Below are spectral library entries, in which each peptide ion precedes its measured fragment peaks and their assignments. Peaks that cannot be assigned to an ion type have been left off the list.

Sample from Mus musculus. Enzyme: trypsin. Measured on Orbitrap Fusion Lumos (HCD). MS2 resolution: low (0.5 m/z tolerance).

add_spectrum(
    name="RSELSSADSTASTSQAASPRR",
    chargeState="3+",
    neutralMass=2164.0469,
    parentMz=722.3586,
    mass=np.array([175.15, 187.28, 356.10, 428.39, 487.45, 515.53, 586.29, 616.64, 657.47, 718.05]),
    height=np.array([30.8, 25.8, 27.7, 32.2, 100.0, 27.1, 53.4, 38.7, 36.4, 36.6]),
    ion=["y1", "b3(2+)", "b3-17", "y3", "y9(2+)", "y4", "y5", "y12(2+)", "y6", "y14(2+)"]
)
Posterior probability: 95%

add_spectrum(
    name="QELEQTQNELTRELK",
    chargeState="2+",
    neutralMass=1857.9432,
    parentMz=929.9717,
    mass=np.array([101.04, 240.18, 242.25, 353.10, 500.29, 600.36, 610.39, 729.37, 759.48, 760.54, 1231.66]),
    height=np.array([11.6, 23.6, 100.0, 19.1, 14.0, 13.6, 14.9, 23.4, 76.7, 19.1, 44.1]),
    ion=["a1", "b2-18", "y2-18", "b3-18", "b4", "a5", "b5-18", "b6", "y6", "y6 isotope", "y10"]
)
Posterior probability: 90%
Lower-ranked matches: LQQEETQLEQSIQAGR selected as M+1 5%

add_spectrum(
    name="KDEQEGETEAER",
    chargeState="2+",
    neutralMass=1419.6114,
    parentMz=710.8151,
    mass=np.array([158.29, 175.26, 226.22, 244.29, 355.38, 373.34, 375.25, 484.26, 501.33, 504.34, 602.32, 605.10, 606.26, 613.32, 702.00, 791.45, 792.53, 1177.60, 1292.77]),
    height=np.array([13.8, 59.8, 42.5, 39.7, 35.3, 44.2, 34.7, 19.7, 11.9, 15.2, 13.0, 89.7, 22.4, 54.7, 100.0, 78.2, 25.2, 26.5, 40.6]),
    ion=["y1-17", "y1", "b2-18", "b2", "b3-18", "b3", "y3", "b4-17", "b4", "y4", "a5", "y5", "y5 isotope", "b5-17", "precursor-18(2+)", "y7", "y7 isotope", "y10", "y11"]
)
Posterior probability: 99%